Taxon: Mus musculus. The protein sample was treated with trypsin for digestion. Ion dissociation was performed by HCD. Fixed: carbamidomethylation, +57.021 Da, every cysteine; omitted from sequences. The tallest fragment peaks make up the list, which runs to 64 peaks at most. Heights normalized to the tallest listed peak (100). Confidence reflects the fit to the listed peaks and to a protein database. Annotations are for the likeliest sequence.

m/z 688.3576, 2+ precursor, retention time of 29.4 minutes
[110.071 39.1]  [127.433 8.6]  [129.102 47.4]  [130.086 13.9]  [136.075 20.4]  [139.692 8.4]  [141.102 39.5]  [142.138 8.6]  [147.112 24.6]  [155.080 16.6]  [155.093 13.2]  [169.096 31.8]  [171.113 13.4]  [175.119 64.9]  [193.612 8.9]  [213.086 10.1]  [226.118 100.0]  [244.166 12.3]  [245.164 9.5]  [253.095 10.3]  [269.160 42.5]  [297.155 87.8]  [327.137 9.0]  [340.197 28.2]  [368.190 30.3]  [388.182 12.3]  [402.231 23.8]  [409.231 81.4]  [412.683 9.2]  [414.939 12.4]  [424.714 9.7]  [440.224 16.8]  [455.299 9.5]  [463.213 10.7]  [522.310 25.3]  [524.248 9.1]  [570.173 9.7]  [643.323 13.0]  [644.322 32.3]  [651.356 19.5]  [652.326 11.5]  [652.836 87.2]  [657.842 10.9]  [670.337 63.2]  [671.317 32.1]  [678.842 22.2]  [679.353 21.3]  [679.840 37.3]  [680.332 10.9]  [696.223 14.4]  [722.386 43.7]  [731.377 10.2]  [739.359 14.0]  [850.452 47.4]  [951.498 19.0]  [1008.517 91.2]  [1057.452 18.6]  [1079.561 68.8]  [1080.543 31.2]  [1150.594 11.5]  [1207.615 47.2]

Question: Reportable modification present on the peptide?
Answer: Negative.

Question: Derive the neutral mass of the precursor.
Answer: It is 1374.701 Da, since (m/z − 1.00728) × 2 gives that value.

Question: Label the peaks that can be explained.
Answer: 110.07 imm H | 141.10 a2 | 155.08 int(PG) | 169.10 b2 | 175.12 y1 | 226.12 b3 | 269.16 a4 | 297.16 b4 | 340.20 a5 | 368.19 b5 | 409.23 y3 | 522.31 y4 | 644.32 y13-NH3++ | 651.36 y5 | 652.84 y13++ | 679.35 precursor-H2O++ | 679.84 precursor-NH3++ | 722.39 y6 | 850.45 y7 | 951.50 y8 | 1008.52 y9 | 1079.56 y10 | 1150.59 y11 | 1207.62 y12

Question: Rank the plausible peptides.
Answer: {"APGAAGTQAELPHR": "99%"}

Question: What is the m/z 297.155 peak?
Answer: What appears at m/z 297.155 is b4, namely the first 4 residues (APGA), charge 1+.

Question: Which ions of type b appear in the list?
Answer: b2, b3, b4 and b5.